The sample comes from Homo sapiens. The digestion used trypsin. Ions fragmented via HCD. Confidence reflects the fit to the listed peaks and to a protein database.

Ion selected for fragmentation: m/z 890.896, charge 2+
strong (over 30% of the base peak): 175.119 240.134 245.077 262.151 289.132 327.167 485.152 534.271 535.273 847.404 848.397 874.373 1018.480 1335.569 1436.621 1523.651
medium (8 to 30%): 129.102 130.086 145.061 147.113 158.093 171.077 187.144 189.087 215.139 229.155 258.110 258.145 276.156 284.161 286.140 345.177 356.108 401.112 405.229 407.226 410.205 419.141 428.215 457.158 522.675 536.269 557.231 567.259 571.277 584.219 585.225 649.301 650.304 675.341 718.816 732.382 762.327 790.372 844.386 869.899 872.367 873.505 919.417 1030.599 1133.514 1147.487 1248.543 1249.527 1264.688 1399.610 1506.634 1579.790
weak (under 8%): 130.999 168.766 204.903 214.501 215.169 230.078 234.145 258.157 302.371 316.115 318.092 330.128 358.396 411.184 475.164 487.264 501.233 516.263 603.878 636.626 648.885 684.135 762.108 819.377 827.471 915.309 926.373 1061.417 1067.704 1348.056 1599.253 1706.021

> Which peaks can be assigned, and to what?
y1-H2O (129.102) | y1-NH3 (130.086) | b1 (145.061) | y1 (147.113) | b2-H2O (240.134) | b2 (258.145) | y2 (276.156) | int SDD (318.092) | b3-H2O (327.167) | b3 (345.177) | int TSDD (419.141) | b4-H2O (428.215) | y4-H2O (501.233) | y9++ (567.259) | y5 (675.341) | y12++ (718.816) | y13++ (762.327) | y6 (790.372) | y7 (919.417) | y8 (1018.480) | y9 (1133.514) | y10 (1248.543) | y11 (1335.569) | y12 (1436.621) | y13-NH3 (1506.634) | y13 (1523.651)

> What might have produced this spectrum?
(carb)-TLSTSDDVEDRENEK - 0.99

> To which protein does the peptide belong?
Exocyst complex component 4 (EXOC4, Q96A65), residues 30 to 44.